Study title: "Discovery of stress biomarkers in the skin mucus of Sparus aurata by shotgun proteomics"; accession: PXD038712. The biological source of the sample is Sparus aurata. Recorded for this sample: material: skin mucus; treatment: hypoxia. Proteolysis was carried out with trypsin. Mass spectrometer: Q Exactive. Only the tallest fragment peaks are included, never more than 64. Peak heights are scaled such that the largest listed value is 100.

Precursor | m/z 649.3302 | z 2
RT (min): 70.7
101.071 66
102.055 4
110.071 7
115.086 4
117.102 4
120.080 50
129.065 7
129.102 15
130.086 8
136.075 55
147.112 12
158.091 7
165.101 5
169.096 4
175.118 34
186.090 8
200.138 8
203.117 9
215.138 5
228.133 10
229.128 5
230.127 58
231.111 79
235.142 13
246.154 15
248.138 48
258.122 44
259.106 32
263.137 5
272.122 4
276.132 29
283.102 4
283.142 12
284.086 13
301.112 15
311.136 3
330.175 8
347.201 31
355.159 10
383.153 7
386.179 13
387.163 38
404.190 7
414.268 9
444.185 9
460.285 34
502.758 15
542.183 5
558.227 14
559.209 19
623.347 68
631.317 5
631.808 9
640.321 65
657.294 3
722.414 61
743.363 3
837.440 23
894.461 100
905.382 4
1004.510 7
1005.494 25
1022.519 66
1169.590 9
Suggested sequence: QFQGDVYLTAR
Est. probability: 99%
Close rivals: none found
Modifications: none
Formula: C58H88N16O18
Mass error: -0.3 ppm
Peak identities: 101.071 = a1 | 120.080 = imm. F | 136.075 = imm. Y | 158.091 = y1-NH3 | 175.118 = y1 | 215.138 = internal LT | 229.128 = y2-NH3 | 235.142 = internal VY-CO | 246.154 = y2 | 248.138 = a2 | 258.122 = b2-H2O | 259.106 = b2-NH3 | 263.137 = internal VY | 272.122 = internal GDV | 276.132 = b2 | 301.112 = internal QGD | 330.175 = y3-NH3 | 347.201 = y3 | 386.179 = b3-H2O | 387.163 = b3-NH3 | 404.190 = b3 | 444.185 = b4-NH3 | 460.285 = y4 | 502.758 = y9-H2O 2+ | 558.227 = b5-H2O | 559.209 = b5-NH3 | 623.347 = y5 | 640.321 = prec-H2O 2+ | 657.294 = b6-H2O | 722.414 = y6 | 837.440 = y7 | 894.461 = y8 | 1004.510 = y9-H2O | 1005.494 = y9-NH3 | 1022.519 = y9 | 1169.590 = y10